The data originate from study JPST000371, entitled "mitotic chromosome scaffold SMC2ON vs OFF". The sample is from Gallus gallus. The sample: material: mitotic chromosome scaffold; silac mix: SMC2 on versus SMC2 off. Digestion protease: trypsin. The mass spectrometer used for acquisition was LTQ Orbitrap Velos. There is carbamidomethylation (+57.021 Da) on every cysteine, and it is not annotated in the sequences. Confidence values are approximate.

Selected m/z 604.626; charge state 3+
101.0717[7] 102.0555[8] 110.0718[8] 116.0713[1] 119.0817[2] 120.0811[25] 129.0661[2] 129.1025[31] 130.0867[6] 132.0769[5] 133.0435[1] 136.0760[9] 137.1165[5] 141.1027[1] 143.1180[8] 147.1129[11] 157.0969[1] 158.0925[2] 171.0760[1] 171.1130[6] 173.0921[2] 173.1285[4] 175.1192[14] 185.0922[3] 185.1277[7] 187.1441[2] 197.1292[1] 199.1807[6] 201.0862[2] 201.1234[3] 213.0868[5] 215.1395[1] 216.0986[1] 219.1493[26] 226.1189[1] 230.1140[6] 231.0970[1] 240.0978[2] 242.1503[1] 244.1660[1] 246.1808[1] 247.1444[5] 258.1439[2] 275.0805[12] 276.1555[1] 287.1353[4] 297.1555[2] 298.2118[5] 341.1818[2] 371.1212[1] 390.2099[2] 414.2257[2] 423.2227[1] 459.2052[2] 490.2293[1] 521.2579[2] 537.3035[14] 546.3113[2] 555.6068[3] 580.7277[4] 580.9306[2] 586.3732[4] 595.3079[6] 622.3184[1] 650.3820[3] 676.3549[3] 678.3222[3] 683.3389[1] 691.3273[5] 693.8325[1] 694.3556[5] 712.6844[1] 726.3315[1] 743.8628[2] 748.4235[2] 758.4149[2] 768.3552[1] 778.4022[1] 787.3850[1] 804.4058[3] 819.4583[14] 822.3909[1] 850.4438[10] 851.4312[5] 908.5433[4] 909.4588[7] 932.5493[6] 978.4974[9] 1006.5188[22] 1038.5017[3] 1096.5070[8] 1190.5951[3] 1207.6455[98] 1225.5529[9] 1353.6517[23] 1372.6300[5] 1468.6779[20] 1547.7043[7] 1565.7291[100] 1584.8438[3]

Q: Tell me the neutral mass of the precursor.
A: (m/z − 1.00728) × 3 = 1810.856 Da.

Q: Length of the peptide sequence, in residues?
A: Its length is 15 residues.

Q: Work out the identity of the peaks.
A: {"175.1192": "y1 +R", "390.2099": "y3 +NT", "546.3113": "y4 +R", "1096.5070": "y9", "1225.5529": "y10 +E", "1353.6517": "y11 +K", "1468.6779": "y12 +D", "490.2293": "y12(3+)", "1565.7291": "y13 +P", "555.6068": "y14(3+) +V", "247.1444": "b2 +FV", "158.0925": "y1-NH3", "726.3315": "y12-NH3(2+)", "219.1493": "a2", "341.1818": "PDK internal", "102.0555": "Imm-E", "120.0811": "Imm-F"}

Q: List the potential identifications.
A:
* FVPDKEFSNSDRNTR (99%)